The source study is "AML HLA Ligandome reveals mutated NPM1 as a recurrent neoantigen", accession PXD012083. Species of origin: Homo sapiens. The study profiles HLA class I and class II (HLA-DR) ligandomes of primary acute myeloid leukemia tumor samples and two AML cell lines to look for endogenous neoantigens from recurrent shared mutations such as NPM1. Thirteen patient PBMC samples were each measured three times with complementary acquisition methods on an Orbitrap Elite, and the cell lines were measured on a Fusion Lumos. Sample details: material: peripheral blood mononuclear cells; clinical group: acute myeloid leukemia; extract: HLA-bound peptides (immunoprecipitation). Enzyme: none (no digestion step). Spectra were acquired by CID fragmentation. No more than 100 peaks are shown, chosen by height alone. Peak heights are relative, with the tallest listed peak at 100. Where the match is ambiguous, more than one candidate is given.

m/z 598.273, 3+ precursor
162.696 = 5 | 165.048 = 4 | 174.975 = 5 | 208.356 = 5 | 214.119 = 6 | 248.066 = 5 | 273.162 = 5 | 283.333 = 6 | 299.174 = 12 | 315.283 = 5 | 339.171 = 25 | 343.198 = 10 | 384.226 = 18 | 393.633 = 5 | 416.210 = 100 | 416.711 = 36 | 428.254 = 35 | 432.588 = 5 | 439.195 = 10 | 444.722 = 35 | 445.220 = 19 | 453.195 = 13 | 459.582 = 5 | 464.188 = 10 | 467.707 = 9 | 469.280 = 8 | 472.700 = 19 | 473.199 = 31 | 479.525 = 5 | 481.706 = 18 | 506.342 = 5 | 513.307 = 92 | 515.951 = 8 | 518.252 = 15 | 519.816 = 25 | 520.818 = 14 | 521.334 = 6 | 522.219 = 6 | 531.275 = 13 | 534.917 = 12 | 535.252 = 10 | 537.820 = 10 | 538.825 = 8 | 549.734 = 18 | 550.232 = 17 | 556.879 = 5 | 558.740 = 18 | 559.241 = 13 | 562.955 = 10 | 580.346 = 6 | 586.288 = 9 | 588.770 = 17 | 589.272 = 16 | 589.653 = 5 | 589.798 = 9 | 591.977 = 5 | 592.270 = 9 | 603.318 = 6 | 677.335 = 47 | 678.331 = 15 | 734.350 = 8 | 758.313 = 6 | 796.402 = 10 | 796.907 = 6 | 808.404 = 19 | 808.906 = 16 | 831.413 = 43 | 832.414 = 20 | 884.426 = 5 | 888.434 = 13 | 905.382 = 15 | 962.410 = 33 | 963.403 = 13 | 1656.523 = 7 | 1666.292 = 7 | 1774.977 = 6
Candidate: GDSRGGGGNFGPGPGSNFR 90%
Mods: none
Elemental formula: C74H109N27O26
Bonds covered: 5 of 18
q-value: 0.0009
Protein match: Heterogeneous nuclear ribonucleoproteins A2/B1 (HNRNPA2B1, P22626)
Location: 210-228
Order not fixed by the main ion series: G1-N9, P14-R19
Peaks accounted for: y6 677.335, y6++ 339.171, y7 +G 734.350, y8 +P 831.413, y8++ 416.210, y9 +G 888.434, y9++ 444.722, y10++ +F 518.252, b9 758.313, b10 +F 905.382, b10++ 453.195, b11 +G 962.410, b11++ 481.706, b13++ +PG 558.740, b11-H2O++ 472.700, b11-NH3++ 473.199, b13-H2O++ 549.734, p-H2O+++ 592.270, y8++ isotope 416.711, y9++ isotope 445.220, b13-H2O++ isotope 550.232, b13++ isotope 559.241, y8 isotope 832.414